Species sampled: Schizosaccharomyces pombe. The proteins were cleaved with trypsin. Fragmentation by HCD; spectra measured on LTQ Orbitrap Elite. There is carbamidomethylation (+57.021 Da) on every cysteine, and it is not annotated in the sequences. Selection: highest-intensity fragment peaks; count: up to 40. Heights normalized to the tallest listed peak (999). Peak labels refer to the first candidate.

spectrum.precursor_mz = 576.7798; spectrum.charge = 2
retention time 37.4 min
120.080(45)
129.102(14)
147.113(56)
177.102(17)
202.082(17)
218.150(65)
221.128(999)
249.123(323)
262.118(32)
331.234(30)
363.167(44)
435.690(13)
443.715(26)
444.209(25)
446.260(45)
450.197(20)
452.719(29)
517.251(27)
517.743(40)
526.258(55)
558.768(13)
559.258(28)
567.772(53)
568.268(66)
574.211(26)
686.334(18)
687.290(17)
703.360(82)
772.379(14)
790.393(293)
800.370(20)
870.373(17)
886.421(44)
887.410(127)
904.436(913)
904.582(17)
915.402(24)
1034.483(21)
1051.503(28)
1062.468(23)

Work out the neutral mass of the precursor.
Taking the proton mass 1.00728 off the m/z and then multiplying by 2 gives 1151.545 Da.

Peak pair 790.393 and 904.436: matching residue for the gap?
Spacing 114.043 -> asparagine (N), residue mass 114.043.

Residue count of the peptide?
Length: 10 residues.

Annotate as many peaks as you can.
y1 +K at 147.113; y2 +A at 218.150; y3 +I at 331.234; y4 +D at 446.260; y6 +QE at 703.360; y7 +S at 790.393; y8 +N at 904.436; y8^2 at 452.719; y9 +F at 1051.503; y9^2 at 526.258; b2 +TF at 249.123; b3 +N at 363.167; b4 +S at 450.197; y1-H2O at 129.102; y6-NH3 at 686.334; y7-H2O at 772.379; y8-H2O at 886.421; y8-NH3 at 887.410; y8-H2O^2 at 443.715; y8-NH3^2 at 444.209; y9-NH3 at 1034.483; y9-H2O^2 at 517.251; y9-NH3^2 at 517.743; a2 at 221.128; precursor-H2O^2 at 567.772; precursor-NH3^2 at 568.268; internal NS at 202.082; internal FN at 262.118; immonium F at 120.080

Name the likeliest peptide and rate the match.
* TFNSQEDIAK	confident

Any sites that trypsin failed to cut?
It has none.

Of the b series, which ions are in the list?
b2, b3 and b4.

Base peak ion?
The peak at m/z 221.128 is assigned to a2, which represents the first 2 residues (TF), charge 1+, minus CO.